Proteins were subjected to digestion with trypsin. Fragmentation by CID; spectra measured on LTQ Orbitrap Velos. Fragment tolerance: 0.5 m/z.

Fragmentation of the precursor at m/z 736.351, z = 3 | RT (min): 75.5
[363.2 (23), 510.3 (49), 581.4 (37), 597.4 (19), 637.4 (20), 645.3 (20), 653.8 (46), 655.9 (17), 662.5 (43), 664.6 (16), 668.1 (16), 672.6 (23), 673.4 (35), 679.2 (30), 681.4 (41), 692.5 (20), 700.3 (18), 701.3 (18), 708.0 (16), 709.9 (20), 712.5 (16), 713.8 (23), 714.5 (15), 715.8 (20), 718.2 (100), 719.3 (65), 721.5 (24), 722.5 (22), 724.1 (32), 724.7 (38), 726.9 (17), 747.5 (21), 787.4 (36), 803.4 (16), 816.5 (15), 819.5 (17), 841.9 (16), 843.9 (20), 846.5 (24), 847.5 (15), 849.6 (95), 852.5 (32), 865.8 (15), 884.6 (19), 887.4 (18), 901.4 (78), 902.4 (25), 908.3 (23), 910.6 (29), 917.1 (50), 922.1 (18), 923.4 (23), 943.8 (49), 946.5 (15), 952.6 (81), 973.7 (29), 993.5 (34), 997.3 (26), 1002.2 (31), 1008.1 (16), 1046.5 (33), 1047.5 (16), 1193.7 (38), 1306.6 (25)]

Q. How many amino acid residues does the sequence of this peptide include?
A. 19 residues long.

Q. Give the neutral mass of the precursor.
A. 2206.031 Da, from (m/z − 1.00728) × 3.

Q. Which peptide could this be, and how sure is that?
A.
#1 GFVAEDQVAEFLNNYFTSR (prob. 99%)

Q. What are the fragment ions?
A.
363.2,y3
510.3,y4
581.4,y9++
597.4,b11++
653.8,b12++
673.4,y5
681.4,y11++
747.5,b7
787.4,y6
846.5,b8
847.5,b8 13C
849.6,b15++
852.5,y14++
901.4,y7
902.4,y7 13C
917.1,y15++
952.6,y16++
973.7,b17++
1002.2,y17++
1008.1,b18-H2O++
1046.5,b10
1047.5,b10 13C
1193.7,b11
1306.6,b12

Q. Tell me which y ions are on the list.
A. y3, y4, y5, y6, y7, y9, y11, y14, y15, y16 and y17.

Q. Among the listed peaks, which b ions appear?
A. b7, b8, b10, b11, b12, b15 and b17.

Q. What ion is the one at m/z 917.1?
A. m/z 917.1 is assigned as y15++, that is, the last 15 residues (EDQVAEFLNNYFTSR), charge 2+.

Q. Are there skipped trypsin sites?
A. The peptide contains none.